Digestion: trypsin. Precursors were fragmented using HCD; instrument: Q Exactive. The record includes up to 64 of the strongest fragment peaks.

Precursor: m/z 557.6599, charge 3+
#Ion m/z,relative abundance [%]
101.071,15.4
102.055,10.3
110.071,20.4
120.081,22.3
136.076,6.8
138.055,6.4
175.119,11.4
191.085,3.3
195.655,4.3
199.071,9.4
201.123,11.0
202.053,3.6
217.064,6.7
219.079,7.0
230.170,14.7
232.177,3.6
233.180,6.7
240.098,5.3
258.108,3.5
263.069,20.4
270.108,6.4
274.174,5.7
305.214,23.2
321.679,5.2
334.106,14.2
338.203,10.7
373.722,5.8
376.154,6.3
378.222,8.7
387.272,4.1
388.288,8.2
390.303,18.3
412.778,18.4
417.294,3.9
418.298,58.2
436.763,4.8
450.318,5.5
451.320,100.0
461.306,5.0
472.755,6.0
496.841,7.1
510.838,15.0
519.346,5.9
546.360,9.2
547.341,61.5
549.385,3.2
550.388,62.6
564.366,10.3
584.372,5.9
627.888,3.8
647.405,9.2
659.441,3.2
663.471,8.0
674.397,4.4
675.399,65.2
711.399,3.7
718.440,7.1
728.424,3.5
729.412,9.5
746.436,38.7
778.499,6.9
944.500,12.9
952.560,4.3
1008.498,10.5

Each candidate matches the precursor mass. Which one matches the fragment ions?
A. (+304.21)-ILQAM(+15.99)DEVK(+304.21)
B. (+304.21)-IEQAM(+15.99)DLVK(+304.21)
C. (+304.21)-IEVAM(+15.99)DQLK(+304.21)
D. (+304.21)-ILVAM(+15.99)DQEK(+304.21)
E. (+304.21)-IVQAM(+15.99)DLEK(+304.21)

B
For the b and y ions, the match counts are 4 for A, 9 for B, 3 for C, 2 for D and 2 for E.

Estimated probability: 0.99
Annotation: 451.320 -> y1 +K(+304.21) | 550.388 -> y2 +V | 663.471 -> y3 +L | 778.499 -> y4 +D | 418.298 -> b1 +(+304.21)-I | 547.341 -> b2 +E | 675.399 -> b3 +Q | 746.436 -> b4 +A | 1008.498 -> b6 +M(+15.99)D | 728.424 -> b4-H2O | 729.412 -> b4-NH3 | 944.500 -> b6-CH4SO | 390.303 -> a1 | 519.346 -> a2 | 647.405 -> a3 | 718.440 -> a4 | 191.085 -> internal AM(+15.99)-CO | 219.079 -> internal AM(+15.99) | 240.098 -> internal EQ-H2O | 258.108 -> internal EQ | 263.069 -> internal M(+15.99)D | 334.106 -> internal AM(+15.99)D | 376.154 -> internal M(+15.99)DL | 101.071 -> Q immonium | 102.055 -> E immonium | 305.214 -> whole tag